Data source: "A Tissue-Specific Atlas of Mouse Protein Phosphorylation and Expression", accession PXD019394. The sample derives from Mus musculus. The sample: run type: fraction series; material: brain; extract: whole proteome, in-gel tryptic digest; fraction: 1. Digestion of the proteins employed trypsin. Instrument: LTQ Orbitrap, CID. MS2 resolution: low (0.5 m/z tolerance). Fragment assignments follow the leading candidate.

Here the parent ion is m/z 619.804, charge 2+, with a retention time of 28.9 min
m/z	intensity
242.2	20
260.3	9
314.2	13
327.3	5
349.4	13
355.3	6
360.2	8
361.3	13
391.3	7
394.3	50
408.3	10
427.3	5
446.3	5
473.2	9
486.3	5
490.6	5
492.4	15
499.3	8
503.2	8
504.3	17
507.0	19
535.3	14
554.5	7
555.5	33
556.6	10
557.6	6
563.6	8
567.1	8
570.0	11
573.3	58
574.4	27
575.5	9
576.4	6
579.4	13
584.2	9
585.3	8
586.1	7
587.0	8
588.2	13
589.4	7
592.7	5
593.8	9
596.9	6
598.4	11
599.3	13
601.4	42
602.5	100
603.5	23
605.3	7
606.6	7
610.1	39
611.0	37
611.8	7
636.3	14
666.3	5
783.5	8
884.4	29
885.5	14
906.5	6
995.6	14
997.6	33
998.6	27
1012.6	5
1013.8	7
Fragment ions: [(391.3, "y3 +ESR"), (492.4, "y4 +T"), (579.4, "y5 +S"), (636.3, "y6 +G"), (783.5, "y7 +M(ox)"), (884.4, "y8 +T"), (997.6, "y9 +I"), (499.3, "y9²⁺"), (563.6, "y10²⁺ +Q"), (242.2, "b2 +IQ"), (355.3, "b3 +I"), (327.3, "a3"), (885.5, "y8 13C")]
First choice: IQITM(ox)GSTESR - 0.99
From protein: Bridge-like lipid transfer protein family member 1 (Bltp1, A2AAE1) | Location: 4494-4504 | Taxon: Mus musculus | Neutral mass: 1237.593 Da | Residues whose order the peaks leave open: E9-R11